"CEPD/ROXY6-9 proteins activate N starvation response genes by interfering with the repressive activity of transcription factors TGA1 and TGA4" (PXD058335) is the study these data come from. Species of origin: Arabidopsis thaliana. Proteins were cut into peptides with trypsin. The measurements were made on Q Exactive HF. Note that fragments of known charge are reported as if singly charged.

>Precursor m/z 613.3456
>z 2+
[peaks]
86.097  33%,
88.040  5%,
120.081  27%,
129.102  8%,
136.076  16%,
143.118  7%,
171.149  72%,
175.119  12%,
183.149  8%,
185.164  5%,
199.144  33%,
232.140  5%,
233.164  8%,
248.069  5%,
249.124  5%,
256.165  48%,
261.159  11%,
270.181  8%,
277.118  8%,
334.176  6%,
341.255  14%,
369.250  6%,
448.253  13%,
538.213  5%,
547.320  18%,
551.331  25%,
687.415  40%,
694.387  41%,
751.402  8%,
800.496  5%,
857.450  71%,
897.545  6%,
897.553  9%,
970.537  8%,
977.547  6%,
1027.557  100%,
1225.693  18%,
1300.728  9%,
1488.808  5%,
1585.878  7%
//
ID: VVGLYFVATTR 99%
PTMs: none
Molecular formula: C58H92N14O15
Theoretical neutral mass: 1224.6867 Da
Precursor error: -8.2 ppm
Explained intensity: 73%
Backbone bonds with an ion: 7 of 10
Source protein: AP-4 complex subunit mu (AP4M, Q9SB50)
Protein positions: 64-74
Taxon: Arabidopsis thaliana
Observed mass: 1224.677 Da
Order not shown by the fragments: A8-T10
Ions assigned:
86.097 imm L/I
120.081 imm F
136.076 imm Y
171.149 a2
175.119 y1
199.144 b2
256.165 b3
270.181 internal VGL
334.176 internal GLY
341.255 a4
369.250 b4
448.253 y4
547.320 y5
694.387 y6
857.450 y7
970.537 y8
1027.557 y9
1225.693 prec